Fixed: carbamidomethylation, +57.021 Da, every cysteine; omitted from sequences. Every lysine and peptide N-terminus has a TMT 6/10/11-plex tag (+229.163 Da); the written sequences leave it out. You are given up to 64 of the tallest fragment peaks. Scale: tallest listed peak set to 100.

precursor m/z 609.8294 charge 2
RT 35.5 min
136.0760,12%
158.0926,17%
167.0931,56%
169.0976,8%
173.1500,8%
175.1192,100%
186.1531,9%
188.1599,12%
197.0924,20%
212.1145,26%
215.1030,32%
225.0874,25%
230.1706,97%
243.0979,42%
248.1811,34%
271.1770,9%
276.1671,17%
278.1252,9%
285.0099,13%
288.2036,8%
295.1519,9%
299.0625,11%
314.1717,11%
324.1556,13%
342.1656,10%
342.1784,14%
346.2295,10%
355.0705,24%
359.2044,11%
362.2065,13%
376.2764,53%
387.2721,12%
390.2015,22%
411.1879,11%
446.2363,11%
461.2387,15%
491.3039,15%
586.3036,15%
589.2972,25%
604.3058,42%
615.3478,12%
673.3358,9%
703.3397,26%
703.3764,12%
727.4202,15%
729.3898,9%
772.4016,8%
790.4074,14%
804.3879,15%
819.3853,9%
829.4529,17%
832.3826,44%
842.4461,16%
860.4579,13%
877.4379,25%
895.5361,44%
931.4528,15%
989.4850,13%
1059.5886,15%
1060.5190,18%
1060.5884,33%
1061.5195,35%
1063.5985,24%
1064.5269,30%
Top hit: CAQNEVLR (prob. 0.99)
Mods: only the fixed ones
Formula: C47[13C]4H88N15[15N]O16S
Backbone bonds with an ion: 7 of 7
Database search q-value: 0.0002
Fragment annotation:
158.0926	y1-NH3
175.1192	y1
230.1706	intact tag
271.1770	y2-NH3
288.2036	y2
362.2065	a1
387.2721	y3
390.2015	b1
461.2387	b2
589.2972	b3
703.3397	b4
804.3879	a5
829.4529	y7
832.3826	b5
931.4528	b6

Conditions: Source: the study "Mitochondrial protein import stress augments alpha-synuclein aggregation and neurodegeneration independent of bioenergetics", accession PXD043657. The biological material was derived from Mus musculus. Triton X-100 insoluble spinal cord fraction, EasyPep trypsin/Lys-C digestion, TMT labelling, pooled, high-pH reversed-phase fractionation into 8 fractions, 135 min nanoLC gradient, Orbitrap Fusion Lumos, MS2 at 50k resolution. Experimental condition: material: spinal cord, Triton X-100 insoluble fraction; extract: 0.5% Triton X-100 insoluble fraction. For digestion, trypsin was used. Which instrument? Orbitrap Fusion Lumos.